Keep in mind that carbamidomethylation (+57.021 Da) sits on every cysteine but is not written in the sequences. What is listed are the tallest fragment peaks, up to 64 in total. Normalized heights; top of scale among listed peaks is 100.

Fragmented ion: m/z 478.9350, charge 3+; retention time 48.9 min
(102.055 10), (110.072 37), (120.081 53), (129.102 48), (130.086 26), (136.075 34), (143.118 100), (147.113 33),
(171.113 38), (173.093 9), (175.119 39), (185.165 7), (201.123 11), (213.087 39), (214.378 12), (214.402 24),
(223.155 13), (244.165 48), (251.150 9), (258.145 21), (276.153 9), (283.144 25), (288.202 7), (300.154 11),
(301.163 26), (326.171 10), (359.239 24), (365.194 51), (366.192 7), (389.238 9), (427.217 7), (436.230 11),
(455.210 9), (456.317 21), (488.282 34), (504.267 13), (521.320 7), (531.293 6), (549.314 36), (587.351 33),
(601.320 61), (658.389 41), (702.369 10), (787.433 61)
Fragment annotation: 147.11 -> y1 +K | 276.15 -> y2 +E | 389.24 -> y3 +I | 504.27 -> y4 +D | 601.32 -> y5 +P | 301.16 -> y5 2+ | 702.37 -> y6 +T | 365.19 -> b3 +INH | 549.31 -> b5 +IA | 129.10 -> y1-H2O | 130.09 -> y1-NH3 | 258.15 -> y2-H2O | 521.32 -> a5 | 326.17 -> PDI internal | 427.22 -> TPDI internal | 436.23 -> NHIA internal | 455.21 -> PDIE internal | 102.06 -> immonium E | 110.07 -> immonium H
Ranking:
1. INHIAIATPDIEK, 0.99
Mods: none
Calculated mass: 1433.7878 Da
Precursor error: -3.2 ppm
Matched intensity: 38%
Backbone bonds with an ion: 8 of 12
Source protein: Methylmalonyl-CoA epimerase, mitochondrial (DPMN_103368, A0A9D4H9N2)
Protein positions: 41-53
Species: Dreissena polymorpha
Measured neutral mass: 1433.783 Da

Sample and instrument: The sample was obtained from Dreissena polymorpha. Digestion enzyme: trypsin. Instrument of acquisition: Q Exactive HF.